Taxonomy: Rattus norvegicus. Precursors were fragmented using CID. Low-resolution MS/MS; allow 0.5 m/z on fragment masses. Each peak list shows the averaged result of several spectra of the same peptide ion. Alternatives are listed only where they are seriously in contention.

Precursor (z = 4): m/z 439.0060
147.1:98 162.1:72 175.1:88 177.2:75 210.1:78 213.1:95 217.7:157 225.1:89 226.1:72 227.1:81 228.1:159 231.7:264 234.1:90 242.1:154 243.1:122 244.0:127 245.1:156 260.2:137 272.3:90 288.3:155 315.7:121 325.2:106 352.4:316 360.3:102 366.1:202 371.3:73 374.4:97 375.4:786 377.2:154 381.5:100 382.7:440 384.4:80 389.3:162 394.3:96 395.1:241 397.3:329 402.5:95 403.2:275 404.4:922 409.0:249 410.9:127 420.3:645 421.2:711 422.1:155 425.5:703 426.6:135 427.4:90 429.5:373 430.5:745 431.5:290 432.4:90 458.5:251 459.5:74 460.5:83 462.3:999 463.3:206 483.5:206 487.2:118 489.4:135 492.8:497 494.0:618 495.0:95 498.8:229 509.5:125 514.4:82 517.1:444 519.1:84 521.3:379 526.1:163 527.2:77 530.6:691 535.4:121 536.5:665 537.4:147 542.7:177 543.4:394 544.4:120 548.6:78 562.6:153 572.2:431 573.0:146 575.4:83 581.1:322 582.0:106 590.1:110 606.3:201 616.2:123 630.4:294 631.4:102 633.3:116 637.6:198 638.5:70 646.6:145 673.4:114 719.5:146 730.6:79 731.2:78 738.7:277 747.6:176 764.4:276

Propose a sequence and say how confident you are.
RAPHIQLVAHSPWLK
Confidence: very high

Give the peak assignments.
147.1 y1
210.1 b2-H2O
228.1 b2
260.2 y2
325.2 b3
352.4 b6(2+)
375.4 b10(3+)
404.4 b11(3+)
409.0 b7(2+)
458.5 b8(2+)
462.3 b4
463.3 b4 iso1
494.0 b9(2+)
526.1 y9(2+)
536.5 b14(3+)
543.4 y4
544.4 y4 iso1
562.6 b10(2+)
575.4 b5
590.1 y10(2+)
630.4 y5
631.4 y5 iso1
646.6 y11(2+)
747.6 b13(2+)

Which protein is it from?
Complement C4 (C4, P08649), residues 102 to 116.

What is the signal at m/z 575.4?
Ion: b5. m/z: 575.4. Corresponds to the first 5 residues (RAPHI), charge 1+.